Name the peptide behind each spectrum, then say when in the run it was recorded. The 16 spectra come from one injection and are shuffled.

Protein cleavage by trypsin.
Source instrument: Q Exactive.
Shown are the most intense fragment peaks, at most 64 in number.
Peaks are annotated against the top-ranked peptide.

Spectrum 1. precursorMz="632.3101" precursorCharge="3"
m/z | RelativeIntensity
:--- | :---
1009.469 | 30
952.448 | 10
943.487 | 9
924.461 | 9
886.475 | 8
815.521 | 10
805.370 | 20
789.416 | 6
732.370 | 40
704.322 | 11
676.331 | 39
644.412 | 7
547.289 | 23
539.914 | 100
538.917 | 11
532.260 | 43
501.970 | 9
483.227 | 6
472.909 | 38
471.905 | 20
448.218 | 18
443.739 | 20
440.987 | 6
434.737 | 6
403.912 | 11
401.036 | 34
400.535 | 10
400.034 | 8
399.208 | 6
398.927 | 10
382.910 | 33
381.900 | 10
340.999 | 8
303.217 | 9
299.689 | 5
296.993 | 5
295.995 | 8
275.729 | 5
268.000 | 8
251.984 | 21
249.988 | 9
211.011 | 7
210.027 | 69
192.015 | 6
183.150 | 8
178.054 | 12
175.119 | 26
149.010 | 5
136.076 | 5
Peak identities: y1 175.119; y8-H2O(2+) 434.737; y8(2+) 443.739; y4 448.218; y5 547.289; y6 676.331; b6 704.322; y7 789.416; b7 805.370; y8 886.475; y9 943.487; b8 952.448; b9 1009.469
Interpretation: TRTETDTFGPIEVASDR
Conf.: 99%
tR = 83.0 min

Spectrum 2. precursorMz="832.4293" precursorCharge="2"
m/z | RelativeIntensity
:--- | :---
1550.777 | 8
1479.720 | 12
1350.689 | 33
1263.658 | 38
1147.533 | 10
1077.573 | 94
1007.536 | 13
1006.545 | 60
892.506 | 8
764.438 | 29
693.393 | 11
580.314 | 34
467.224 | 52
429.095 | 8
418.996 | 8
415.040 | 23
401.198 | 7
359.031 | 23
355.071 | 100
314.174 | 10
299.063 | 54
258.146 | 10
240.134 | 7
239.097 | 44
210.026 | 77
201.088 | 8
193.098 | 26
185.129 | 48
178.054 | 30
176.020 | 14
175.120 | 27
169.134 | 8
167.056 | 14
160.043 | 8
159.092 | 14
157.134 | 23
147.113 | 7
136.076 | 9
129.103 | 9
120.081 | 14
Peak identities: Y immonium 136.076; a2 157.134; W immonium 159.092; y1 175.120; b2 185.129; internal-AE 201.088; b3 314.174; b4 401.198; y3 467.224; y4 580.314; y5 693.393; y6 764.438; y7 892.506; y8 1006.545; y9 1077.573; y10 1263.658; y11 1350.689; y12 1479.720; y13 1550.777
Interpretation: IAESWANQALIYER
Conf.: 98%
tR = 97.5 min

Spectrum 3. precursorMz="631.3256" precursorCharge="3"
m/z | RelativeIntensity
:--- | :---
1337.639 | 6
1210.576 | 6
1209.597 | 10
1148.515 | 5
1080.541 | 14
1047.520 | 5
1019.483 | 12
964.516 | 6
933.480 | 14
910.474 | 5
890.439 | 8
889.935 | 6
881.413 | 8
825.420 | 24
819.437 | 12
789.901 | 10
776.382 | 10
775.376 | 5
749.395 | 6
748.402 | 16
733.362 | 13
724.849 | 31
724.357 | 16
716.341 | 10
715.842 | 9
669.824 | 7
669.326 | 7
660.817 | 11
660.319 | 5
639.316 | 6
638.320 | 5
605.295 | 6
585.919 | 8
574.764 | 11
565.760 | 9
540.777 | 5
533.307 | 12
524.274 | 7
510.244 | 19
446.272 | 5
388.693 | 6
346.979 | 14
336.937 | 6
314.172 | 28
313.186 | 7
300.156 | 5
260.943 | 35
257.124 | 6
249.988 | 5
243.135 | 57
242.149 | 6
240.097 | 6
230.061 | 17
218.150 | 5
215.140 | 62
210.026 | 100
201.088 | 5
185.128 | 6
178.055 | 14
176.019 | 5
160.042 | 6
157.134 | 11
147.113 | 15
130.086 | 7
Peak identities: y1-NH3 130.086; y1 147.113; internal-AI-CO 157.134; internal-AI 185.128; internal-EA 201.088; a2 215.140; internal-IQ 242.149; b2 243.135; internal-QQ 257.124; internal-AIQ 313.186; b3 314.172; y4 446.272; y5 533.307; y10(2+) 540.777; y11(2+) 605.295; y12-H2O(2+) 660.319; y12-NH3(2+) 660.817; y12(2+) 669.326; y12(2+) 13C 669.824; y13-H2O(2+) 724.357; y13-NH3(2+) 724.849; y13(2+) 733.362; y7 748.402; y14(2+) 789.901; y8 819.437; y15(2+) 825.420; y16-NH3(2+) 881.413; y16(2+) 889.935; y16(2+) 13C 890.439; y9 933.480; y10 1080.541; y11 1209.597; y12 1337.639
Interpretation: LEAIQQEFNASQSGNKK
Conf.: 90%
tR = 63.6 min

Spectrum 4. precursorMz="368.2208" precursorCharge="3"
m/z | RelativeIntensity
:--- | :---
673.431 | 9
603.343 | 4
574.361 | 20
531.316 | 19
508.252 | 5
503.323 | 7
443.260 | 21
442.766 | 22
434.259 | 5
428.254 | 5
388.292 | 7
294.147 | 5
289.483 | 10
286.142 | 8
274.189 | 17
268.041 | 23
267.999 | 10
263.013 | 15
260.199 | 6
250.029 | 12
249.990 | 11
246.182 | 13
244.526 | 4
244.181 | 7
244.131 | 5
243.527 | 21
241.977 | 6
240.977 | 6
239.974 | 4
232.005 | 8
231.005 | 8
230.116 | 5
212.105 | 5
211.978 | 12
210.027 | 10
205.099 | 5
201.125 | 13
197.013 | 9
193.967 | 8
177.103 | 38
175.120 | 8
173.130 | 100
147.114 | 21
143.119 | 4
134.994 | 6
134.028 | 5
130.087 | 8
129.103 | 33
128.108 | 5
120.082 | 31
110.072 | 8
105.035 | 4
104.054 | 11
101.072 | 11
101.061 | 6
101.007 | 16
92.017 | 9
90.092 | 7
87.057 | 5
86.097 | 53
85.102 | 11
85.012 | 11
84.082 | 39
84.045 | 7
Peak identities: Q-NH3 immonium 84.045; K-NH3 immonium 84.082; L/I immonium 86.097; Q immonium 101.072; y1-H2O 129.103; y1-NH3 130.087; y1 147.114; a2 173.130; b2 201.125; y2 260.199; internal-VAD 286.142; y3 388.292; internal-ADKI 428.254; y8-H2O(2+) 442.766; y8-NH3(2+) 443.260; y4 503.323; y5 574.361; y6 673.431
Interpretation: SIQTVADKIK
Conf.: 99%
tR = 62.6 min

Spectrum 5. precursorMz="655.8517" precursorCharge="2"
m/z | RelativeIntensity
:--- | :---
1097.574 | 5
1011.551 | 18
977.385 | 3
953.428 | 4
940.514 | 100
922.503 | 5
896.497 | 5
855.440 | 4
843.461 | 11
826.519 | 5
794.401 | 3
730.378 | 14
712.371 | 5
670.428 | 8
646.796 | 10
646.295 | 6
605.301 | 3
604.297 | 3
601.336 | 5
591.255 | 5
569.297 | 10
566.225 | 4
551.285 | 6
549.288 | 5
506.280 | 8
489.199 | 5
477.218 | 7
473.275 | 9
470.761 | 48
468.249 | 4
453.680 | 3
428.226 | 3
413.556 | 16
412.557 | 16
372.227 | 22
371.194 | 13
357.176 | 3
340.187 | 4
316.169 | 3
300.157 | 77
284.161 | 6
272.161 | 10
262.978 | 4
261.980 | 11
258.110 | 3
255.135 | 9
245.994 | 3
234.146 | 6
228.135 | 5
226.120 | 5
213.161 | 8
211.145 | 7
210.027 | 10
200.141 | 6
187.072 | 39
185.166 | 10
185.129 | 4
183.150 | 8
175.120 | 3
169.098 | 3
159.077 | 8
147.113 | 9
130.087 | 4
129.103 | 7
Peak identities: y1-H2O 129.103; y1-NH3 130.087; y1 147.113; a2 159.077; internal-AP 169.098; internal-PL-CO 183.150; internal-AL 185.129; b2 187.072; internal-PL 211.145; internal-PQ 226.120; internal-EQ 258.110; a3 272.161; b3 300.157; internal-PLE 340.187; y6-NH3(2+) 357.176; b4 371.194; y3 372.227; b5 468.249; y8(2+) 470.761; y4 473.275; y9(2+) 506.280; internal-PLEQT 569.297; y5 601.336; y6-H2O 712.371; y6 730.378; y7 843.461; y8-H2O 922.503; y8 940.514; y9 1011.551
Interpretation: DALAPLEQTPQK
Conf.: 99%
tR = 74.0 min

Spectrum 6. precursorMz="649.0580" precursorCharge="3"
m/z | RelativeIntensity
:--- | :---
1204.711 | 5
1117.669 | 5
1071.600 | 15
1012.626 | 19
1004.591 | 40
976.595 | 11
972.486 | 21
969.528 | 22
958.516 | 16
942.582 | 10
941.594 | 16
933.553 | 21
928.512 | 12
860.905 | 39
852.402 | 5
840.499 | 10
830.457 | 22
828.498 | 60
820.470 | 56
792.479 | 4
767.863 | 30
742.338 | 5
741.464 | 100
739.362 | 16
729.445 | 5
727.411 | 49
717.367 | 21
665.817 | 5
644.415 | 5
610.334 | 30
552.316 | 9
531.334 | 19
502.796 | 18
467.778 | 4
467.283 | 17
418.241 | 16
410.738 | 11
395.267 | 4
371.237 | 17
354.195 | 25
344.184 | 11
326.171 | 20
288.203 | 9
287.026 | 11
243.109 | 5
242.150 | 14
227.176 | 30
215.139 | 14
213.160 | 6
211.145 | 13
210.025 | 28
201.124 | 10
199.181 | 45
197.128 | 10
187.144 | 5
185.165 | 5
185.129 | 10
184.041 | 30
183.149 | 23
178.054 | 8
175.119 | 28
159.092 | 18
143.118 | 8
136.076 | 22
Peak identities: y1 175.119; internal-PI-CO 183.149; internal-IA 185.129; internal-VP 197.128; internal-II-CO 199.181; internal-LS 201.124; internal-PI 211.145; internal-II 227.176; b6(2+) 354.195; y7(2+) 371.237; internal-PIIA 395.267; b7(2+) 410.738; y4 418.241; b8(2+) 467.283; b9(2+) 502.796; y5 531.334; b5 610.334; y6 644.415; y7 741.464; a7 792.479; b7 820.470; y8 828.498; b8 933.553; y9 941.594; a9 976.595; b9 1004.591; y10 1012.626; b10 1117.669; b11 1204.711
Interpretation: ERPQVPIIALSPILATAR
Conf.: 99%
tR = 120.1 min

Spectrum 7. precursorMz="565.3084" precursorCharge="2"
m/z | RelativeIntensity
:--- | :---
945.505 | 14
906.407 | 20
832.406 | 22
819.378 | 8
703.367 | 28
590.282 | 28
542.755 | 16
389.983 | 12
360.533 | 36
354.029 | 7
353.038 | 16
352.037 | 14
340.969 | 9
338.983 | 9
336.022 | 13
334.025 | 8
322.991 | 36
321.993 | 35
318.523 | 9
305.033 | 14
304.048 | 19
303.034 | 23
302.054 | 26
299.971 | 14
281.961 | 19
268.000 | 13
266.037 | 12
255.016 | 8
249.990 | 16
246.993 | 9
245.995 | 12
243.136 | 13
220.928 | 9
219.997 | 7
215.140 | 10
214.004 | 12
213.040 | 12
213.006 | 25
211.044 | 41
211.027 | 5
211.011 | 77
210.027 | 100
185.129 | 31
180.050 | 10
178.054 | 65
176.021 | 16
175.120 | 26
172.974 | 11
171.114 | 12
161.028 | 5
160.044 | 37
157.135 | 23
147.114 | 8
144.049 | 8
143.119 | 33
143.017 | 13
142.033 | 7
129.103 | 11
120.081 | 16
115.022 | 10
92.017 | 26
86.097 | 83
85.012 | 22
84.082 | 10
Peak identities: K-NH3 immonium 84.082; L/I immonium 86.097; y1-H2O 129.103; y1 147.114; a2 157.135; b2 185.129; y6 590.282; y7 703.367; y8 832.406; y9 945.505
Interpretation: LALELGADEAK
Conf.: 99%
tR = 75.9 min

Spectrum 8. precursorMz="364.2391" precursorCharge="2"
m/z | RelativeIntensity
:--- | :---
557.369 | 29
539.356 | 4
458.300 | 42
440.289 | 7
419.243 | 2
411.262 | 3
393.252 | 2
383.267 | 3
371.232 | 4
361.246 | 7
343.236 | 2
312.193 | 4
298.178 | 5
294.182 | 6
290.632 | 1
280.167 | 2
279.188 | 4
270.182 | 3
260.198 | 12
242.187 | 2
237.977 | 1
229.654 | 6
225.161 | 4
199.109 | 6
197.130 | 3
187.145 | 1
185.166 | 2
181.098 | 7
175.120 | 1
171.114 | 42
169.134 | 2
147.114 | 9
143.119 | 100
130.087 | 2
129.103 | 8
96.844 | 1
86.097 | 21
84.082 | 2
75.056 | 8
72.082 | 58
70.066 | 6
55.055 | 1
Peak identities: P immonium 70.066; V immonium 72.082; K-NH3 immonium 84.082; L/I immonium 86.097; y1-H2O 129.103; y1-NH3 130.087; a2 143.119; y1 147.114; internal-VP-CO 169.134; b2 171.114; internal-PT-H2O 181.098; internal-VP 197.130; internal-PT 199.109; y4(2+) 229.654; a3 242.187; y2 260.198; b3 270.182; y5(2+) 279.188; internal-VPT-H2O 280.167; internal-PTI-H2O 294.182; internal-VPT 298.178; internal-PTI 312.193; y3-H2O 343.236; y3 361.246; internal-IVPT 411.262; y4-H2O 440.289; y4 458.300; y5-H2O 539.356; y5 557.369
Interpretation: GIVPTIK
Conf.: 99%
tR = 58.2 min

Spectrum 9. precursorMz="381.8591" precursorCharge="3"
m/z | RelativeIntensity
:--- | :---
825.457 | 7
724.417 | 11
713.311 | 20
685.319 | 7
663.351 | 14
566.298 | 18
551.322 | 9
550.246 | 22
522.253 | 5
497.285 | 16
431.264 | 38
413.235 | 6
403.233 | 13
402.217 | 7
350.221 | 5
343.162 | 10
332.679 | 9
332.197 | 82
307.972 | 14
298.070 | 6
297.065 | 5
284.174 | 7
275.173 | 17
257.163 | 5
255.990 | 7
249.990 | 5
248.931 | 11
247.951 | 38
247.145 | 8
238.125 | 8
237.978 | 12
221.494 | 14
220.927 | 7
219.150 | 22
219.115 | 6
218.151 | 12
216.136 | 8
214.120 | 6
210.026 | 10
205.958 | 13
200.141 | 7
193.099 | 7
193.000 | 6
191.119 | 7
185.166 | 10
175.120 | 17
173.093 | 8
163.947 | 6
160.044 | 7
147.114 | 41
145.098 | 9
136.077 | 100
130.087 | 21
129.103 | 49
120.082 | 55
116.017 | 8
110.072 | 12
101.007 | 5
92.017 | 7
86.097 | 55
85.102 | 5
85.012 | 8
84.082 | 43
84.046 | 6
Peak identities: K-NH3 immonium 84.082; F immonium 120.082; y1-H2O 129.103; y1-NH3 130.087; Y immonium 136.077; y1 147.114; y2-H2O 200.141; internal-VGG 214.120; y5(2+) 216.136; y2 218.151; y3-H2O 257.163; y3 275.173; y4 332.197; y5 431.264; a5 522.253; b5 550.246; a6 685.319; b6 713.311
Interpretation: KFGC[Carbamidomethyl]GYVGGAK
Conf.: 99%
tR = 55.9 min

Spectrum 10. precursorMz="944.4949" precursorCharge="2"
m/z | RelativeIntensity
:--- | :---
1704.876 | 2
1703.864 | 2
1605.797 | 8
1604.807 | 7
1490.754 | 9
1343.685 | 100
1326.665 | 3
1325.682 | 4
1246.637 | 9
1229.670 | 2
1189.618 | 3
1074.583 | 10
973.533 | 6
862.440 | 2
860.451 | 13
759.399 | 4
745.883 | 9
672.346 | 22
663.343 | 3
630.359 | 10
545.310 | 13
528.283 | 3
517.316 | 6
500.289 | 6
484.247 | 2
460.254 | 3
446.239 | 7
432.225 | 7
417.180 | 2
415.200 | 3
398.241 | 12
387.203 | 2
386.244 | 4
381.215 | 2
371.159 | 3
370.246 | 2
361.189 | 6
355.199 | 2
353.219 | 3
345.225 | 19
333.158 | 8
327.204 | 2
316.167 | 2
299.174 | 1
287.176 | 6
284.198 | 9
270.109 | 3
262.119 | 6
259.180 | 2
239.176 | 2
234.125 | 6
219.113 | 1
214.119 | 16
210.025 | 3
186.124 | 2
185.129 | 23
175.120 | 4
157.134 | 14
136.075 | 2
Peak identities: a2 157.134; y1 175.120; b2 185.129; internal-VN-CO 186.124; internal-VN 214.119; internal-NF-CO 234.125; internal-NF 262.119; internal-PGD 270.109; b3 284.198; internal-IVN 327.204; y3 345.225; internal-VNF 361.189; a4 370.246; internal-PGDT 371.159; b4-NH3 381.215; b4 398.241; internal-FPGD 417.180; y4 460.254; a5 517.316; b5-NH3 528.283; b5 545.310; y6 630.359; y13-H2O(2+) 663.343; y13(2+) 672.346; y14(2+) 745.883; y7 759.399; y8 860.451; y9 973.533; y10 1074.583; y11 1189.618; y12 1246.637; y13-H2O 1325.682; y13-NH3 1326.665; y13 1343.685; y14 1490.754; y15 1604.807; y15 13C 1605.797; y16 1703.864; y16 13C 1704.876
Interpretation: AIVNFPGDTITEGLDGLR
Conf.: 99%
tR = 118.8 min

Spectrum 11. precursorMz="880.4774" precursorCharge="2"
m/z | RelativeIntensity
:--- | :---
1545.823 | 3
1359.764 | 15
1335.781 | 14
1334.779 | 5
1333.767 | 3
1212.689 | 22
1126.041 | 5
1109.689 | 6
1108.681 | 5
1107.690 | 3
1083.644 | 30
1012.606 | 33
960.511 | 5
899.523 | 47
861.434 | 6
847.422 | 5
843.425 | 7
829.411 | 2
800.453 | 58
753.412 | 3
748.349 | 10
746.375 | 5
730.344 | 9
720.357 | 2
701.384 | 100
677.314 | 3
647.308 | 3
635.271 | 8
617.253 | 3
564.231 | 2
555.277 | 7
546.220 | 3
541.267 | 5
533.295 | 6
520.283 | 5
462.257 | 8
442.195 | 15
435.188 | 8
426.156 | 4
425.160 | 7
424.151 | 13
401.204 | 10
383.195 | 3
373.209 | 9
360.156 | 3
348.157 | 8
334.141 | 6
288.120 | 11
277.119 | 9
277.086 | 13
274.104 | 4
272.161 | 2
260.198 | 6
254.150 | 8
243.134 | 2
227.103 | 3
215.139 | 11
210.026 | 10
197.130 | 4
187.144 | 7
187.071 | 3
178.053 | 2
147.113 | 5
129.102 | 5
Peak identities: y1-H2O 129.102; y1 147.113; internal-GE 187.071; a2 187.144; b2-H2O 197.130; b2 215.139; b3-H2O 254.150; y2 260.198; b3 272.161; internal-ASD 274.104; internal-EF 277.119; internal-TGE 288.120; internal-GEF 334.141; internal-FEA 348.157; a4 373.209; b4-H2O 383.195; b4 401.204; internal-TGEF 435.188; internal-PAASD 442.195; y4 462.257; y5 533.295; internal-PAASDI 555.277; b6 677.314; y7 701.384; a7 720.357; b7-H2O 730.344; b7 748.349; y8 800.453; b8-H2O 843.425; b8 861.434; y9 899.523; b9 960.511; y10 1012.606; y11 1083.644; y12 1212.689; y13 1359.764; y15 1545.823
Interpretation: LTGEFEALVVPAASDIK
Conf.: 99%
tR = 113.2 min

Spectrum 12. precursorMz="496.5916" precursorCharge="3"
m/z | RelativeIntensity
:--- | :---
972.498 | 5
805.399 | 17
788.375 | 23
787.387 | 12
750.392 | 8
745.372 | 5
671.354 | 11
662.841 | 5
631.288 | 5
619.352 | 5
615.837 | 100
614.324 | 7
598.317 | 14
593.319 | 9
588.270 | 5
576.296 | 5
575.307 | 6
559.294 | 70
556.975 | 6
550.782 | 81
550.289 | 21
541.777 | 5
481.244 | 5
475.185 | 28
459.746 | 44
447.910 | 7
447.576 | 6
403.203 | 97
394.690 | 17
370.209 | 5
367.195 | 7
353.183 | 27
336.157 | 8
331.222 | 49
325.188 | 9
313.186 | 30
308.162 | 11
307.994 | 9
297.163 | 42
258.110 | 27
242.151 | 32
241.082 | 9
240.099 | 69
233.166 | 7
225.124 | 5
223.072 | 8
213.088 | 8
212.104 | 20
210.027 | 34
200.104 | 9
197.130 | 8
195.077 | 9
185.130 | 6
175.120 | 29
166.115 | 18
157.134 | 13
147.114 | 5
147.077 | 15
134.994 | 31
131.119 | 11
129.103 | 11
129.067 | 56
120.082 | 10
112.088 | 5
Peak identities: R-NH3 immonium 112.088; F immonium 120.082; internal-AL-CO 157.134; y2(2+) 166.115; y1 175.120; internal-AL 185.130; internal-QA 200.104; internal-PD 213.088; b2-H2O 240.099; b2-NH3 241.082; internal-QL 242.151; b2 258.110; y4(2+) 297.163; y2 331.222; b3-H2O 353.183; internal-QLQ 370.209; y6-NH3(2+) 394.690; y6(2+) 403.203; y7(2+) 459.746; internal-PDFD 475.185; b4-H2O 481.244; y9-H2O(2+) 550.289; y9-NH3(2+) 550.782; y9(2+) 559.294; y4-H2O 575.307; y4-NH3 576.296; y4 593.319; y10(2+) 615.837; internal-PDFDR 631.288; y11-NH3(2+) 671.354; y6-H2O 787.387; y6-NH3 788.375; y6 805.399; y8-NH3 972.498
Interpretation: EQLQALPDFDRR
Conf.: 99%
tR = 81.4 min

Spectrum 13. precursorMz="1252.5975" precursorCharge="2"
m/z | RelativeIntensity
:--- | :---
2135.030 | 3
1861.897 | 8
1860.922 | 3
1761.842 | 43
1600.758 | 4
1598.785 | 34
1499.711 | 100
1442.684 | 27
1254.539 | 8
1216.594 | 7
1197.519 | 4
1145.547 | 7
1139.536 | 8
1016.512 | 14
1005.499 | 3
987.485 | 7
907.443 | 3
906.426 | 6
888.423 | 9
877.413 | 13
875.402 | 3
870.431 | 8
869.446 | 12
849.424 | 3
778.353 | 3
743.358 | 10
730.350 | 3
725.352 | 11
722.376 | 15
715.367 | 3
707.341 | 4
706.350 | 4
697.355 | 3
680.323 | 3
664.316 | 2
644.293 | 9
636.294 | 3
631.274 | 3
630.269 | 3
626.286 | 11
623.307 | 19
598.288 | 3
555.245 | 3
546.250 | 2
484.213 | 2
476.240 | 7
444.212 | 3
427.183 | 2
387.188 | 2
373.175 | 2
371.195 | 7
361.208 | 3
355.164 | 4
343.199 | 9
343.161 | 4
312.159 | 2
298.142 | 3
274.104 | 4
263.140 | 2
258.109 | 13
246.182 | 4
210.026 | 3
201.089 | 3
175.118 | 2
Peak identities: b2 201.089; y2 246.182; b3 258.109; internal-VY 263.140; internal-GDT 274.104; internal-PEA 298.142; internal-GIGD 343.161; y3-H2O 343.199; internal-GPEA 355.164; y3 361.208; b4 371.195; internal-GDTV 373.175; internal-IGDT 387.188; internal-PEAE 427.183; y4 476.240; y5 623.307; b7-H2O 626.286; b7 644.293; y11-H2O(2+) 664.316; a8 715.367; y6 722.376; b8-H2O 725.352; b8 743.358; y7 869.446; b9-H2O 888.423; b9 906.426; b10-H2O 987.485; b10 1005.499; y8 1016.512; y9 1145.547; y10 1216.594; y12 1442.684; y13 1499.711; y14 1598.785; y15 1761.842; y16 1860.922
Interpretation: AEGIGDTVYVGPEAEFFVFDDVK
Conf.: 99%
tR = 125.7 min

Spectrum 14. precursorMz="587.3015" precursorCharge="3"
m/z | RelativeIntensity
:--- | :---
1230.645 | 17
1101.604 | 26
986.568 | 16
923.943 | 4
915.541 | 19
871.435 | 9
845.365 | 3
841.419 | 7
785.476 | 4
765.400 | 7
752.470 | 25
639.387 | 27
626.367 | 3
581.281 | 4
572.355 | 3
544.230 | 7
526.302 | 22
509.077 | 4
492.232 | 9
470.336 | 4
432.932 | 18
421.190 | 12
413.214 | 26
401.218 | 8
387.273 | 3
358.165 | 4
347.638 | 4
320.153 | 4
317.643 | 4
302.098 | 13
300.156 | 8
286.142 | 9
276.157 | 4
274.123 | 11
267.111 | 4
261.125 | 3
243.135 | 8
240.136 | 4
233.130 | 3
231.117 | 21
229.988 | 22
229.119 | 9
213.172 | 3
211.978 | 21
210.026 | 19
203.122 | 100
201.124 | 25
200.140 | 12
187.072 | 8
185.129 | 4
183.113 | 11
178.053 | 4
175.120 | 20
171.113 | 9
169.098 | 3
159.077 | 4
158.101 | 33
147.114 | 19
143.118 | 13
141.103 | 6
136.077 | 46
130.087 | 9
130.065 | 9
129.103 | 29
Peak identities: y1-H2O 129.103; y1-NH3 130.087; Y immonium 136.077; internal-VA-CO 143.118; y1 147.114; internal-AD-CO 159.077; internal-VA 171.113; internal-AD 187.072; internal-DL-CO 201.124; a2 203.122; internal-DL 229.119; b2 231.117; internal-LE 243.135; internal-HE 267.111; y2 276.157; internal-VAD 286.142; internal-ADL 300.156; internal-DLE 358.165; y3 413.214; y4 526.302; y5 639.387; y6 752.470; y13(2+) 765.400; y7 915.541; y8 986.568; y9 1101.604; y10 1230.645
Interpretation: MVADLEDAYILLHEK
Conf.: 99%
tR = 118.8 min

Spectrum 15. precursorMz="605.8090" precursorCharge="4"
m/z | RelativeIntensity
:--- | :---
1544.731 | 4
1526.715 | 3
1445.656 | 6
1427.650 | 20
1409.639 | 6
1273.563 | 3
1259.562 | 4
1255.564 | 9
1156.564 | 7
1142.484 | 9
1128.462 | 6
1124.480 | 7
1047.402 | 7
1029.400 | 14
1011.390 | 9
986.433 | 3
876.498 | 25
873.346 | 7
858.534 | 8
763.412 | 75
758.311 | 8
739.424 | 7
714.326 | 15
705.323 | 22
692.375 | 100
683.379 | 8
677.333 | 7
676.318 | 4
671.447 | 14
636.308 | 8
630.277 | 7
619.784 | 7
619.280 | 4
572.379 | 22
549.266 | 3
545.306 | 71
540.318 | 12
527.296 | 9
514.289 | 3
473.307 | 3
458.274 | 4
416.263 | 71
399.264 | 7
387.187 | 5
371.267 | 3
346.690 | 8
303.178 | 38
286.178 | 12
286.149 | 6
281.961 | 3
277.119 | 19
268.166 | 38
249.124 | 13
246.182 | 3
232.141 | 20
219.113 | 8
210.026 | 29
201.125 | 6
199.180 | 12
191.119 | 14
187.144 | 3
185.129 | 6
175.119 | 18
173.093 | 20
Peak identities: b2 173.093; y1 175.119; internal-LA 185.129; internal-AF-CO 191.119; internal-AF 219.113; y2 232.141; internal-FE-CO 249.124; b3-H2O 268.166; internal-FE 277.119; y3-NH3 286.149; b3 286.178; y3 303.178; y6(2+) 346.690; a4 371.267; b4 399.264; y4 416.263; b5 514.289; y5-H2O 527.296; y5 545.306; b12(2+) 636.308; y6 692.375; b14-H2O(2+) 714.326; y7 763.412; y8 876.498; b11 1156.564; b14-H2O 1427.650; b14 1445.656; b15-H2O 1526.715; b15 1544.731
Interpretation: ATLIDGAYHDVDSSVLAFEIAGR
Conf.: 99%
tR = 122.8 min

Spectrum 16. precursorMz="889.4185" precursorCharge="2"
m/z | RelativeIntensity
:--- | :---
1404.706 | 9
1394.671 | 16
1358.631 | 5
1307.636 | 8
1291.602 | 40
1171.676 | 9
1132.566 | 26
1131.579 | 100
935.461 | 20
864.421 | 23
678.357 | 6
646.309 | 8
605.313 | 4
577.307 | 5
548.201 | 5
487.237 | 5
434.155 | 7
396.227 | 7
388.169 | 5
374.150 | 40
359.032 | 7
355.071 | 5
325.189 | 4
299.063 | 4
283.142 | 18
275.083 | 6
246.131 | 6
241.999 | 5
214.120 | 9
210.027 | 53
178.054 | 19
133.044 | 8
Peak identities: C(cam) immonium 133.044; b2 214.120; internal-NC[Carbamidomethyl] 275.083; internal-PVAG 325.189; b3 374.150; internal-NC[Carbamidomethyl]L 388.169; internal-C[Carbamidomethyl]LC[Carbamidomethyl] 434.155; b4 487.237; internal-NC[Carbamidomethyl]LC[Carbamidomethyl] 548.201; y5 577.307; y12(2+) 646.309; y6 678.357; y8 864.421; y9 935.461; y11 1131.579; y12 1291.602; y13 1404.706
Interpretation: VNC[Carbamidomethyl]LC[Carbamidomethyl]PVAGETGMLEK
Conf.: 99%
tR = 81.9 min